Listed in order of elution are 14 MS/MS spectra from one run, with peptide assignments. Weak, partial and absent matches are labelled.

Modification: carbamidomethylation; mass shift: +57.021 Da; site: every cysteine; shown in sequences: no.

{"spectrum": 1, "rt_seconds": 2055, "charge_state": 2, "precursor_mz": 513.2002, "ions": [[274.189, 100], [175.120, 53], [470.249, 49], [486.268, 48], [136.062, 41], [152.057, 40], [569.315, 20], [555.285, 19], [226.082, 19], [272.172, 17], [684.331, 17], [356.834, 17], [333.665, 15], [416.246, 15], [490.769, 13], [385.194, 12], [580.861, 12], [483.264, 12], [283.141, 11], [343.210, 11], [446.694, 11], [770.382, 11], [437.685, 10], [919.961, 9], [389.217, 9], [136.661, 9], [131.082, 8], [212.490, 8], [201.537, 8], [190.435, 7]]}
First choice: ENES(+79.97)PDVR
P(correct): 0.99
Alternatives: none in contention
Ion assignments:
m/z 175.120: y1
m/z 274.189: y2
m/z 389.217: y3
m/z 486.268: y4
m/z 555.285: y5-H3PO4
m/z 684.331: y6-H3PO4
m/z 226.082: b2-H2O

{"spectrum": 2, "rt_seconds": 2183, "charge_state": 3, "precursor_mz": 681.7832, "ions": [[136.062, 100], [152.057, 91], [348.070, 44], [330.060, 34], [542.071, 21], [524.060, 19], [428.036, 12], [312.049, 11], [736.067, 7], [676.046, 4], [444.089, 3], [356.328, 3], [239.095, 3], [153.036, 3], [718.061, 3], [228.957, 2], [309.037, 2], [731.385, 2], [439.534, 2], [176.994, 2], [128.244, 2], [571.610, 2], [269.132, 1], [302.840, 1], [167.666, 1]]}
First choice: unknown

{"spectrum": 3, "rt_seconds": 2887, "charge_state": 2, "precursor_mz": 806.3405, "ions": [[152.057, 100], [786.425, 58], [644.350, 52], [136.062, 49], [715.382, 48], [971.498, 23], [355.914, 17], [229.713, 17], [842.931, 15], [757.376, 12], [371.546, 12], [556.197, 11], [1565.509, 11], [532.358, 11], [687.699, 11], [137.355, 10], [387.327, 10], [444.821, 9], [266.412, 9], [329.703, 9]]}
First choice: unidentified

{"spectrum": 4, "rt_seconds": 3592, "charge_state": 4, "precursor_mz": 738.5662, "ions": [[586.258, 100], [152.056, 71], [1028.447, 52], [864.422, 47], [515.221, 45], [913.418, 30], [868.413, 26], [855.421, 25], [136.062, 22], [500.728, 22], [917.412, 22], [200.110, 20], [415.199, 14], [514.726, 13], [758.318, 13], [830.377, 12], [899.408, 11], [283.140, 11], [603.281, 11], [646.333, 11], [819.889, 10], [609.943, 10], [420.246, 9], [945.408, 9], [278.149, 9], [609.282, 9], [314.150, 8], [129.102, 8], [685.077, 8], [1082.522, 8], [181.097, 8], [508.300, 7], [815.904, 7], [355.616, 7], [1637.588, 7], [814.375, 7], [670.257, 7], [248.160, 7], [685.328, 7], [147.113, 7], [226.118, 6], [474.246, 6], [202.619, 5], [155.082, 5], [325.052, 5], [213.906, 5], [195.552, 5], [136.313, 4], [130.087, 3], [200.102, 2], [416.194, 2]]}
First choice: RGEGDAPFS(+79.97)EPGTTSTQRPSS(+79.97)PETATK
P(correct): 0.45
Alternatives: RGEGDAPFS(+79.97)EPGTTS(+79.97)TQRPSSPETATK, 0.15; RGEGDAPFS(+79.97)EPGTTSTQRPS(+79.97)SPETATK, 0.10; RGEGDAPFS(+79.97)EPGTT(+79.97)STQRPSSPETATK, 0.10
Localization is not certain.
Ion assignments, taking the likeliest candidate:
m/z 147.113: y1
m/z 248.160: y2
m/z 420.246: y4
m/z 913.418: y17²⁺
m/z 609.282: y17³⁺
m/z 515.221: b5
m/z 586.258: b6
m/z 830.377: b8
m/z 129.102: y1-H2O
m/z 130.087: y1-NH3
m/z 815.904: y16-H3PO4²⁺
m/z 899.408: b9-H3PO4
m/z 1028.447: b10-H3PO4
m/z 514.726: b10-H3PO4²⁺
m/z 155.082: internal PG

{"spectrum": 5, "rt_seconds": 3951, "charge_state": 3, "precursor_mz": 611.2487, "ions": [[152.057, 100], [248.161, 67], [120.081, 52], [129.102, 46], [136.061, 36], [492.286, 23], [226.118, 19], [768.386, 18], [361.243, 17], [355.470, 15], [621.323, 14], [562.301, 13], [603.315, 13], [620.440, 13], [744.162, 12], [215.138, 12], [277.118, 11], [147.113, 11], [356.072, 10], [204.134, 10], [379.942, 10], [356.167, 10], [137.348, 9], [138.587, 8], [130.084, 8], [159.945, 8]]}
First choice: SQHS(+79.97)SGNGNDFEMITK
P(correct): 0.35
Alternatives: SQHSS(+79.97)GNGNDFEMITK, 0.30; S(+79.97)QHSSGNGNDFEMITK, 0.25
Localization is not certain.
Ion assignments, taking the likeliest candidate:
m/z 147.113: y1
m/z 248.161: y2
m/z 361.243: y3
m/z 492.286: y4
m/z 621.323: y5
m/z 768.386: y6
m/z 129.102: y1-H2O
m/z 603.315: y5-H2O
m/z 120.081: Imm-F

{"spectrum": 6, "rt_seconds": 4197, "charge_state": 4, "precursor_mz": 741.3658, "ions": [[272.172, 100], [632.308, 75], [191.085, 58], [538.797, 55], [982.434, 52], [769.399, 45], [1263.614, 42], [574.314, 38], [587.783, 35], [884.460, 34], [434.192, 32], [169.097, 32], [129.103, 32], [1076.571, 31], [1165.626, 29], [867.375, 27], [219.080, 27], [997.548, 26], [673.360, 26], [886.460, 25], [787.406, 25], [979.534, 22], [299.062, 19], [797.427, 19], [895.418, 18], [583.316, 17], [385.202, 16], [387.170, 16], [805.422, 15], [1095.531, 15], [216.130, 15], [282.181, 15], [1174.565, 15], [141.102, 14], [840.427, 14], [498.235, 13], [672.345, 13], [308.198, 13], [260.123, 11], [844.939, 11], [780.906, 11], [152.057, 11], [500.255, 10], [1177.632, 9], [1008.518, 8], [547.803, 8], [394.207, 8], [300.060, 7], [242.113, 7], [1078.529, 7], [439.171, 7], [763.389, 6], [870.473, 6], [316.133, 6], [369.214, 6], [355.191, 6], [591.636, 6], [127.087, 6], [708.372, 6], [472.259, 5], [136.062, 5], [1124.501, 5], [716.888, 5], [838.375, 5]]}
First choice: no reliable match

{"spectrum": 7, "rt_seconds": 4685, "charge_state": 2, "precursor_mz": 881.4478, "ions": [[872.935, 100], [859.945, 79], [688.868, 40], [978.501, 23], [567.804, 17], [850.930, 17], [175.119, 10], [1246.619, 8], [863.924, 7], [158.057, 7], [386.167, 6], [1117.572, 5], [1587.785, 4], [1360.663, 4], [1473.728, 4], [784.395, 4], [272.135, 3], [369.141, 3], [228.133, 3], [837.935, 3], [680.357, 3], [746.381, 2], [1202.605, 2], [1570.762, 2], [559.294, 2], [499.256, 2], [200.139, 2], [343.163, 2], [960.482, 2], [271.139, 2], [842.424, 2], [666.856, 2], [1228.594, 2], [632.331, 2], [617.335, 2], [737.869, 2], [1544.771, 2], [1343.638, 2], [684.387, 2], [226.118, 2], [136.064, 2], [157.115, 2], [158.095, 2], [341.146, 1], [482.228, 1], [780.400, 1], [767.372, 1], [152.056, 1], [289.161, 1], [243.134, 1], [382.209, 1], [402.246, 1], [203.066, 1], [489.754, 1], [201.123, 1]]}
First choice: not identified

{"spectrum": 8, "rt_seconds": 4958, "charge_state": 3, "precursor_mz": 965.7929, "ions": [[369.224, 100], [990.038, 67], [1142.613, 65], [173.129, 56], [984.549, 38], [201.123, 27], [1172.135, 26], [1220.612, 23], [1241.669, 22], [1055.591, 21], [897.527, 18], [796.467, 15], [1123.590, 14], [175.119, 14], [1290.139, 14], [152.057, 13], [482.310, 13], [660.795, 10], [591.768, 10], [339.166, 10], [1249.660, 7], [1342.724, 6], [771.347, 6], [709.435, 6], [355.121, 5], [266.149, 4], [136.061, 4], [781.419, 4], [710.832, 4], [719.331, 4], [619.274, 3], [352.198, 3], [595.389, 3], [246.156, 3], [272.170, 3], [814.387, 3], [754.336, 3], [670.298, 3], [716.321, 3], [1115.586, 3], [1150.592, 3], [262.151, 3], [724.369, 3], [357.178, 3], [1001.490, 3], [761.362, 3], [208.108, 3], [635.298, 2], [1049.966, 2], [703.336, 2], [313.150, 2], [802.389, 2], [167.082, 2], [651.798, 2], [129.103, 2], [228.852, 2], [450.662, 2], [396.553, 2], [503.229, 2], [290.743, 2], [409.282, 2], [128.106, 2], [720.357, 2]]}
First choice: TVSS(+79.97)PPTS(+79.97)PRPGSAATVSASTSNIIPPR
P(correct): 0.65
Alternatives: TVS(+79.97)SPPTS(+79.97)PRPGSAATVSASTSNIIPPR, 0.30
Localization is not certain.
Ion assignments, taking the likeliest candidate:
m/z 175.119: y1
m/z 272.170: y2
m/z 369.224: y3
m/z 482.310: y4
m/z 595.389: y5
m/z 709.435: y6
m/z 796.467: y7
m/z 897.527: y8
m/z 984.549: y9
m/z 1055.591: y10
m/z 1142.613: y11
m/z 1241.669: y12
m/z 1342.724: y13
m/z 990.038: y20²⁺
m/z 201.123: b2
m/z 352.198: y3-NH3
m/z 1123.590: y23-H3PO4²⁺
m/z 1172.135: y24-H3PO4²⁺
m/z 357.178: b4-H3PO4
m/z 173.129: a2
m/z 313.150: internal PGSA

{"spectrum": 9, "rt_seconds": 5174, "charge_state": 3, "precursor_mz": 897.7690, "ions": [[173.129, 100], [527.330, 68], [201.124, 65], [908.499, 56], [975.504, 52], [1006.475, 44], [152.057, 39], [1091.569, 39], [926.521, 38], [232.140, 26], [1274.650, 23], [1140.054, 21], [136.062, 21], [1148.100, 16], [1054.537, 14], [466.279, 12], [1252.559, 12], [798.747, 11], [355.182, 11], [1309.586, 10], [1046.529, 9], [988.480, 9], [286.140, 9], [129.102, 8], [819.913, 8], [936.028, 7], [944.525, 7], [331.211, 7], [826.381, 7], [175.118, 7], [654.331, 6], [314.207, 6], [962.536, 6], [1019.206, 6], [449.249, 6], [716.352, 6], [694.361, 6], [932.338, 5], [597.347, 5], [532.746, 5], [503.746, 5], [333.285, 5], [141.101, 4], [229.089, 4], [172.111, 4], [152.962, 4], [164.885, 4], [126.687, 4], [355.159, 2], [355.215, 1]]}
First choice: SLLGDSAPTLHLNKGT(+79.97)PSQS(+79.97)PVVGR
P(correct): 0.75
Alternatives: SLLGDSAPTLHLNKGT(+79.97)PS(+79.97)QSPVVGR, 0.10
Localization is not certain.
Ion assignments, taking the likeliest candidate:
m/z 175.118: y1
m/z 232.140: y2
m/z 331.211: y3
m/z 527.330: y5
m/z 1006.475: y9
m/z 503.746: y9²⁺
m/z 201.124: b2
m/z 314.207: b3
m/z 908.499: y9-H3PO4
m/z 988.480: y9-H2O
m/z 1274.650: y12-H3PO4
m/z 819.913: y15-H3PO4²⁺
m/z 975.504: y18-H3PO4²⁺
m/z 1054.537: y20-H3PO4²⁺
m/z 173.129: a2
m/z 286.140: internal LGD
m/z 449.249: internal PTLH

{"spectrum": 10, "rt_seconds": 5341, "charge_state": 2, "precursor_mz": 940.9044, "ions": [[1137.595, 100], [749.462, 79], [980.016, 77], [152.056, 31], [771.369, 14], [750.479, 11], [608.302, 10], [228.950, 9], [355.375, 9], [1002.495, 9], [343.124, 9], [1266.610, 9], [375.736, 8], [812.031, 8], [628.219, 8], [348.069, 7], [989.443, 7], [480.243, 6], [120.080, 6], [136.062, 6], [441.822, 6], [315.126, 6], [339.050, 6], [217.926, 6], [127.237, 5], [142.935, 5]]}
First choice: S(+79.97)DSASSEPVGIYQGFEK
P(correct): 0.45
Alternatives: SDSAS(+79.97)SEPVGIYQGFEK, 0.20; SDS(+79.97)ASSEPVGIYQGFEK, 0.15; SDSASS(+79.97)EPVGIYQGFEK, 0.10
Localization is not certain.
Ion assignments, taking the likeliest candidate:
m/z 480.243: y4
m/z 608.302: y5
m/z 771.369: y6
m/z 1137.595: y10
m/z 343.124: b4-H3PO4
m/z 120.080: Imm-F

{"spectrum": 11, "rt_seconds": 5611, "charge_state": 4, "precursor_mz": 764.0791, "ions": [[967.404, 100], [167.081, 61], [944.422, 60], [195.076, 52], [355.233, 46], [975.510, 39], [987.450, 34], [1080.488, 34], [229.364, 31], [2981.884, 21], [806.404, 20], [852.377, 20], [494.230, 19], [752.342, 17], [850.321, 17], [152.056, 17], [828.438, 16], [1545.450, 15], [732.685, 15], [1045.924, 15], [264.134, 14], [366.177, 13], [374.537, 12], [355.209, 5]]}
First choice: unassigned

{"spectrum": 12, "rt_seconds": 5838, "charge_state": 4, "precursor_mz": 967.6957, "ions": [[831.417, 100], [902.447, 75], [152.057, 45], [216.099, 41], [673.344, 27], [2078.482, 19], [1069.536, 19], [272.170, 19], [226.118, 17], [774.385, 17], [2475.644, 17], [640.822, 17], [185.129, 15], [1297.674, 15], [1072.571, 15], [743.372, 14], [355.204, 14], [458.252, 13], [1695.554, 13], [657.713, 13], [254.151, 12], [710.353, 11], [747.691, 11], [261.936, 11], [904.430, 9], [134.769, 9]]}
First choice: ALASIYS(+79.97)PDHSSNNFSSSPSTPVGSPQGLAGTSQWPR
P(correct): 0.20
Alternatives: ALASIYSPDHSSNNFSSS(+79.97)PSTPVGSPQGLAGTSQWPR, 0.15; ALASIYSPDHSSNNFSSSPSTPVGS(+79.97)PQGLAGTSQWPR, 0.15; ALASIYSPDHSSNNFSSSPST(+79.97)PVGSPQGLAGTSQWPR, 0.10
Localization is not certain.
Ion assignments, taking the likeliest candidate:
m/z 272.170: y2
m/z 458.252: y3
m/z 673.344: y5
m/z 774.385: y6
m/z 831.417: y7
m/z 902.447: y8
m/z 1072.571: y10
m/z 1297.674: y12
m/z 185.129: b2
m/z 640.822: y12-NH3²⁺
m/z 216.099: internal SQ
m/z 226.118: internal PQ
m/z 254.151: internal PVG

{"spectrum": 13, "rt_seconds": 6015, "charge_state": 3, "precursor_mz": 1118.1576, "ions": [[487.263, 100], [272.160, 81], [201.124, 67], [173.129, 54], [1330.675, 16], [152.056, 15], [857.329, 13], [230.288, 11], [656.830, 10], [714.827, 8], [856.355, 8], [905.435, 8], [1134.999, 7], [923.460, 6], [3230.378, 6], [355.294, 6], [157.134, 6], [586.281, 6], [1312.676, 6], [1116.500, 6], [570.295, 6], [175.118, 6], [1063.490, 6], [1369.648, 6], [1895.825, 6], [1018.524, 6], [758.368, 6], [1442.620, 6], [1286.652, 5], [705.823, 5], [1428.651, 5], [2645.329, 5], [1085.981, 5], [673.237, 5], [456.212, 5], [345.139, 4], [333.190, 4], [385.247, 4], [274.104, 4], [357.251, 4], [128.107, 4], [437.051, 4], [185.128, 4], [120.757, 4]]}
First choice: TVAISDAAQLPHDYCTT(+79.97)PGGTLFSTT(+79.97)PGGTR
P(correct): 0.25
Alternatives: TVAIS(+79.97)DAAQLPHDYCTTPGGTLFSTT(+79.97)PGGTR, 0.20; TVAISDAAQLPHDY(+79.97)CTTPGGTLFSTT(+79.97)PGGTR, 0.15; TVAISDAAQLPHDYCT(+79.97)TPGGTLFSTT(+79.97)PGGTR, 0.05
Localization is not certain.
Ion assignments, taking the likeliest candidate:
m/z 175.118: y1
m/z 333.190: y3
m/z 487.263: y5
m/z 856.355: y8
m/z 1116.500: y10
m/z 1428.651: y14
m/z 714.827: y14²⁺
m/z 201.124: b2
m/z 272.160: b3
m/z 385.247: b4
m/z 570.295: y6-H3PO4
m/z 758.368: y8-H3PO4
m/z 905.435: y9-H3PO4
m/z 1018.524: y10-H3PO4
m/z 1330.675: y14-H3PO4
m/z 705.823: y14-H2O²⁺
m/z 173.129: a2
m/z 357.251: a4
m/z 157.134: internal AI-CO
m/z 185.128: internal AI
m/z 274.104: internal SDA
m/z 345.139: internal SDAA
m/z 673.237: internal PHDYC

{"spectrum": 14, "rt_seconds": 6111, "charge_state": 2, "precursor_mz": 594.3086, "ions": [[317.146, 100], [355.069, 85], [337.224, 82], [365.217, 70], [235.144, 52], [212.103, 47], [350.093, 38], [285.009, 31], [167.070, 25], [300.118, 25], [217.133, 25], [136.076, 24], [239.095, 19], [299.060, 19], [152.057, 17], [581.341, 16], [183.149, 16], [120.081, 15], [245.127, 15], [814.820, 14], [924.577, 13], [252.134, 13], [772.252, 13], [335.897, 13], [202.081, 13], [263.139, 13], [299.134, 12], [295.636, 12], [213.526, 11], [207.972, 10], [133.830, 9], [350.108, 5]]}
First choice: unknown

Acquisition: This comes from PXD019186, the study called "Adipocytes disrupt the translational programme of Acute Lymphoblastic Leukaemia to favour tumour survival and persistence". The sample is from Homo sapiens. The study asks how bone marrow adipocytes change the signalling of acute lymphoblastic leukaemia cells. Nalm-6 cells were co-cultured with 3T3-L1 adipocytes or pre-adipocytes for 24 or 72 h, then profiled by label-free phosphoproteomics. There were two biological replicates per condition, each injected twice. The sample: strain: Nalm-6; material: leukaemia cells isolated from co-culture; health: acute lymphoblastic leukaemia; medium: RPMI 1640 with 10% FBS; extract: phosphopeptides (TiO2 enrichment). Proteolysis was carried out with trypsin. Instrument for these spectra: Q Exactive.